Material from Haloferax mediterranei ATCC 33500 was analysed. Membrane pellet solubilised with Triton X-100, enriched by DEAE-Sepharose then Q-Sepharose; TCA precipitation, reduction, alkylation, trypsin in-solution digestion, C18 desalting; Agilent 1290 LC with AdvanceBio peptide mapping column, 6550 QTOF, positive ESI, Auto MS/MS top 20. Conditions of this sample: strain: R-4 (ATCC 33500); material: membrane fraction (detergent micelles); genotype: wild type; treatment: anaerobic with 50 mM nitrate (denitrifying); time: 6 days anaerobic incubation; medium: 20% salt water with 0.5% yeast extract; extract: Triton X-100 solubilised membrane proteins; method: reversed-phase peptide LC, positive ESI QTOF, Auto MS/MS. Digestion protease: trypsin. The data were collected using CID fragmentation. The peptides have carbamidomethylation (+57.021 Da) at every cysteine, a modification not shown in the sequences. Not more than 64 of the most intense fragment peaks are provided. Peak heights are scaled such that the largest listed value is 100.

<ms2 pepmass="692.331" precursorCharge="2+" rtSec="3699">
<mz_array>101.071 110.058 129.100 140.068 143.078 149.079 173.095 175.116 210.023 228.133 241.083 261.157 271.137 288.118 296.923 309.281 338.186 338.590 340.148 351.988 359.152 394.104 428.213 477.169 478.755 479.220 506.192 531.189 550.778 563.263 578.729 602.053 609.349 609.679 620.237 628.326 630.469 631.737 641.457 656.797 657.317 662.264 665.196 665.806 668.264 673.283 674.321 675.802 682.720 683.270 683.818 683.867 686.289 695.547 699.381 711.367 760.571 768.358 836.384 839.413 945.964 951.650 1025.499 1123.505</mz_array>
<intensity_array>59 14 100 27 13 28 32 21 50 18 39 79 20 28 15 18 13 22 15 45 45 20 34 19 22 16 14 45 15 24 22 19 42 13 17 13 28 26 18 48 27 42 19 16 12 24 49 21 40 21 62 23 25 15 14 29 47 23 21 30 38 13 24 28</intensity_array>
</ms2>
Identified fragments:
261.16 y2
711.37 y6
839.41 y7
1025.50 y8
173.10 b2
288.12 b3
359.15 b4
673.28 b6
1123.51 b10
129.10 y1-H2O
683.82 precursor-NH3^2+
101.07 Imm-Q
Hits:
1) ATDAWQTVLDNK with a sodium ion in place of a proton (+21.982 Da) (unlocalised) [90%]
Protein: ABC transporter substrate-binding protein (dppA, I3R0P6)
Species: Haloferax mediterranei
Measured neutral mass: 1382.647 Da